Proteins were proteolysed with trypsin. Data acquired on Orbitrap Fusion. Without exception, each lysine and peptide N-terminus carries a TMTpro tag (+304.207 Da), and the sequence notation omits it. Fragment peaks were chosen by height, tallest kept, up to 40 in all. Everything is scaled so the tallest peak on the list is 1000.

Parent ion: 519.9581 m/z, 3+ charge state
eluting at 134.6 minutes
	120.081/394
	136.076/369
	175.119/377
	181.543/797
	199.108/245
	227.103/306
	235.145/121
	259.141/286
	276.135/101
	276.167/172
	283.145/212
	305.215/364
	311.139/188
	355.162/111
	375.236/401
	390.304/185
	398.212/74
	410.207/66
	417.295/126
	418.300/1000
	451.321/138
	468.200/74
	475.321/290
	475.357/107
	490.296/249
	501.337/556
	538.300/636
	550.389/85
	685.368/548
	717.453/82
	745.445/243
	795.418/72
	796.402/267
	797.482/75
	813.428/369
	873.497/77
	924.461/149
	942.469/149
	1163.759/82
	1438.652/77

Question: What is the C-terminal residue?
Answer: Arginine, i.e. R.

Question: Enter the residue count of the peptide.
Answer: Its length is 10 residues.

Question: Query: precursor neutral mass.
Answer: (m/z − 1.00728) × 3 = 1556.852 Da.

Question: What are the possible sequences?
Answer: LTPEQFYVTR, almost certain

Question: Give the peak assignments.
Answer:
immonium F	120.081
immonium Y	136.076
y1	175.119
int(TP)	199.108
int(PE)	227.103
y2-NH3	259.141
int(QF)	276.135
y2	276.167
int(FY-CO)	283.145
intact tag	305.215
int(FY)	311.139
int(PEQ)	355.162
y3	375.236
a1	390.304
y6-H2O^2+	398.212
int(FYV)	410.207
b1	418.300
b2-H2O	501.337
y4	538.300
y5	685.368
a4	717.453
b4	745.445
y6-H2O	795.418
y6-NH3	796.402
y6	813.428
b5	873.497
y7-H2O	924.461
y7	942.469

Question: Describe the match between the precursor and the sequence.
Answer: Compared with the calculated m/z (519.9581), the error amounts to +0.1 ppm.